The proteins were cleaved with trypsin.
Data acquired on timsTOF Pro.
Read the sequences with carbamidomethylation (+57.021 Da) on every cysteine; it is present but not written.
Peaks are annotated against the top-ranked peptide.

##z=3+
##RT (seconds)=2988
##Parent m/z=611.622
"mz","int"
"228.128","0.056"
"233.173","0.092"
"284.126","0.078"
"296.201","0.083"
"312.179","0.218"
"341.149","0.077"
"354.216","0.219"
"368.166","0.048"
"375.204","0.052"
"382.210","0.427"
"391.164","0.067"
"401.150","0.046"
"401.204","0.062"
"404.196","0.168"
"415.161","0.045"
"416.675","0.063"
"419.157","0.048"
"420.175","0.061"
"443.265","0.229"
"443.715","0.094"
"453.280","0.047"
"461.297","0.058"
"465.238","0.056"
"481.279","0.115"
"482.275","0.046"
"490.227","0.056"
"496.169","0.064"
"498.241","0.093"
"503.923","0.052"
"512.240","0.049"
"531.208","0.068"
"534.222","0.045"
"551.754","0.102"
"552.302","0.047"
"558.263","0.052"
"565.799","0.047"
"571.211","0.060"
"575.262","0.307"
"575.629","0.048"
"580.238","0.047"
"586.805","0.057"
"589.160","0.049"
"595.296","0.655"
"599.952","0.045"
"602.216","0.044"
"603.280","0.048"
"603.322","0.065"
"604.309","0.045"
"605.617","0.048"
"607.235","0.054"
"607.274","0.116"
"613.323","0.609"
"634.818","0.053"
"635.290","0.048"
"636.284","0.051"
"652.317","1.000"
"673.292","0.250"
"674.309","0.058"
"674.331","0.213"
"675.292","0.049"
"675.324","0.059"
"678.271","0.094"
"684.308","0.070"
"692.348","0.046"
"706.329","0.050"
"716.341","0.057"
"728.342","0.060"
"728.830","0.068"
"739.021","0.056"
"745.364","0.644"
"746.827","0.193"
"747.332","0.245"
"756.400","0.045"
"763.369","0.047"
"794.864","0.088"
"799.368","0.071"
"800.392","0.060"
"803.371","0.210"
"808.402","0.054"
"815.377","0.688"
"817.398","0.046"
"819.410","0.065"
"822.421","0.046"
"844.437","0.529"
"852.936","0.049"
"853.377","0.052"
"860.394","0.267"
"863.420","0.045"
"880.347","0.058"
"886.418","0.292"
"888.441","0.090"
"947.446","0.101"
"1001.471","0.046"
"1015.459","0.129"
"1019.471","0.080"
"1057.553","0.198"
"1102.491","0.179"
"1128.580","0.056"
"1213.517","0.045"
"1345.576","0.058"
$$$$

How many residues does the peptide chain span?
16 residues in total.

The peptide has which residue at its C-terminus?
R (arginine).

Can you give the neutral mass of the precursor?
1831.844 Da; that is (m/z − 1.00728) times 3.

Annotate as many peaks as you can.
312.18 y2+ +HR | 498.24 y4+ +AD | 595.30 y5+ +P | 652.32 y6+ +G | 815.38 y7+ +Y | 886.42 y8+ +A | 443.72 y8++ | 1015.46 y9+ +E | 1102.49 y10+ +S | 551.75 y10++ | 1345.58 y12+ +DQ | 673.29 y12++ | 746.83 y13++ +F | 803.37 y14++ +L | 860.39 y15++ +N | 603.32 b5+ | 947.45 b8+ +QSE | 635.29 y6-NH3+ | 1213.52 y11-NH3+ | 607.27 y11-NH3++ | 794.86 y14-NH3++ | 800.39 b7-H2O+ | 1001.47 b9-NH3+ | 605.62 prec-H2O+++ | 284.13 int PAD | 375.20 int NLF | 391.16 int FDQ | 490.23 int NLFD | 747.33 y13++ isotope

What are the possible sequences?
1. INLFDQSEAYGPADHR: confident